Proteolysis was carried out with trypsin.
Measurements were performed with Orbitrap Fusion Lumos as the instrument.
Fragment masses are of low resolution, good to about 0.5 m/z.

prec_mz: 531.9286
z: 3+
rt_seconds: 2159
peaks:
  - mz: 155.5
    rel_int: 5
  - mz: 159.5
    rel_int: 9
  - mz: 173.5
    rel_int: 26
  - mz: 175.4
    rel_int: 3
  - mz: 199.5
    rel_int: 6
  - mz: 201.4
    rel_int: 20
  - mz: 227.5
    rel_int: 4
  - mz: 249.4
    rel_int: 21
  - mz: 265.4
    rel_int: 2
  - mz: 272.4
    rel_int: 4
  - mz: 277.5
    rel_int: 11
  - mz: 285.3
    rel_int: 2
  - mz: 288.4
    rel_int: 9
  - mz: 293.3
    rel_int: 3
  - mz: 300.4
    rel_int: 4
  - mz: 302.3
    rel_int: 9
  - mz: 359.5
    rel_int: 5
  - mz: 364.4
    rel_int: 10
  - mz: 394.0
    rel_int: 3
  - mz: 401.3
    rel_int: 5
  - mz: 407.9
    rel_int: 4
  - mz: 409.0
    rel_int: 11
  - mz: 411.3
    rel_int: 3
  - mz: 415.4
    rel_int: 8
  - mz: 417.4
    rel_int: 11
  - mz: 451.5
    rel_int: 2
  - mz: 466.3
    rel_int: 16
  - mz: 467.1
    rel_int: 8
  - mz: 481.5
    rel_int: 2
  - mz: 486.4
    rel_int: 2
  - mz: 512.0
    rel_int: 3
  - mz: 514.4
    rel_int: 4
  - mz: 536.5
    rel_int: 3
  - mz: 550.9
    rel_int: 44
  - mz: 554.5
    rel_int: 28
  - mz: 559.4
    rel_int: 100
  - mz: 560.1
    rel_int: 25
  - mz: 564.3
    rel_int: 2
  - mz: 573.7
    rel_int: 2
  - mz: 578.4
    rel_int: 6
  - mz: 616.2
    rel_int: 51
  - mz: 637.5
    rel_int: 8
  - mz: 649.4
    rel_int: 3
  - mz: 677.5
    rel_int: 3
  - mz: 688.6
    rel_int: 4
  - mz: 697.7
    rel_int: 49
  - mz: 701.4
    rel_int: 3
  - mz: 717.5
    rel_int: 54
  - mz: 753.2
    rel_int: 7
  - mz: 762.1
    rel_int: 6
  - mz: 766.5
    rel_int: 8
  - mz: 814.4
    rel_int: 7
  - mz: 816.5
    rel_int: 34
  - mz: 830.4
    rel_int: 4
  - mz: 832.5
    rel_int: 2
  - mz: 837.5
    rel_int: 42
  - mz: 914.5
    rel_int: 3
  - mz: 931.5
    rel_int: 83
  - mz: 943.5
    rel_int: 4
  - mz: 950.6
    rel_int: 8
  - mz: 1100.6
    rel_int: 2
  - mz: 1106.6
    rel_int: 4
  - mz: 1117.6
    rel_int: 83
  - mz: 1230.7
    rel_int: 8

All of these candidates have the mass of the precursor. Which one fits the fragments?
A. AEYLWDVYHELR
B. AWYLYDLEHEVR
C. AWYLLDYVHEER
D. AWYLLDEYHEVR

Candidate A: AEYLWDVYHELR. Series b and y, matched ions: 19 for A, 3 for B, 4 for C and 3 for D.

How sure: confident, 99%
Interpreted peaks:
* 175.4 = y(1)
* 201.4 = b(2)
* 288.4 = y(2)
* 359.5 = y(5) 2+
* 364.4 = b(3)
* 409.0 = y(6) 2+
* 417.4 = y(3)
* 466.3 = y(7) 2+
* 512.0 = b(8)-H2O 2+
* 536.5 = y(4)-H2O
* 554.5 = y(4)
* 559.4 = y(8) 2+
* 616.2 = y(9) 2+
* 697.7 = y(10) 2+
* 717.5 = y(5)
* 762.1 = y(11) 2+
* 816.5 = y(6)
* 931.5 = y(7)
* 1117.6 = y(8)
* 1230.7 = y(9)